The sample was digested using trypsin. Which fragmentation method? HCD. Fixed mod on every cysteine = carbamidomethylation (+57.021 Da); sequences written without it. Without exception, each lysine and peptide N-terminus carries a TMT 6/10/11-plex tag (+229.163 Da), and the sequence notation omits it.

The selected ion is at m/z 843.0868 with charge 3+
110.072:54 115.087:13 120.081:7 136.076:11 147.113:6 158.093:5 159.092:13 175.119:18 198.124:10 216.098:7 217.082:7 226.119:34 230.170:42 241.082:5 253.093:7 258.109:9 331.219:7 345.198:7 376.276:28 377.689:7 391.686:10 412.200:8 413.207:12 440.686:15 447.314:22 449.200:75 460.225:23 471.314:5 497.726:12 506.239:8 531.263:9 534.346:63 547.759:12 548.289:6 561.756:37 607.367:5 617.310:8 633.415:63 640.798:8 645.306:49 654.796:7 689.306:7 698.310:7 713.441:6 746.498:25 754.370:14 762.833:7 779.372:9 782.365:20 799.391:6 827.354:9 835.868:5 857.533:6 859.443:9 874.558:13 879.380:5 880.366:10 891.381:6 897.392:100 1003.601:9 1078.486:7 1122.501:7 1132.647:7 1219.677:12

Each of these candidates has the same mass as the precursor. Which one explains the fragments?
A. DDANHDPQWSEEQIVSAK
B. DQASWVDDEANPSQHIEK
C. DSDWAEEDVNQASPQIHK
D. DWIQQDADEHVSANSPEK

The peptide is DDANHDPQWSEEQIVSAK (A).

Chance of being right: 0.99
Fragment matches: immonium H at 110.072, immonium W at 159.092, int. PQ-CO at 198.124, int. SE at 217.082, int. PQ at 226.119, intact tag at 230.170, int. HD at 253.093, int. EQ at 258.109, b1 at 345.198, y1 at 376.276, b5 2+ at 391.686, int. PQW at 412.200, b6-NH3 2+ at 440.686, y2 at 447.314, b6 2+ at 449.200, b2 at 460.225, b7 2+ at 497.726, b3 at 531.263, y3 at 534.346, b8 2+ at 561.756, a4 at 617.310, y4 at 633.415, b4 at 645.306, b9 2+ at 654.796, b10-H2O 2+ at 689.306, b10 2+ at 698.310, y5 at 746.498, a5 at 754.370, b11 2+ at 762.833, b5 at 782.365, b12 2+ at 827.354, y6-NH3 at 857.533, y6 at 874.558, b6-H2O at 879.380, b6-NH3 at 880.366, b13 2+ at 891.381, b6 at 897.392, y7 at 1003.601, b8 at 1122.501, y8 at 1132.647, y9 at 1219.677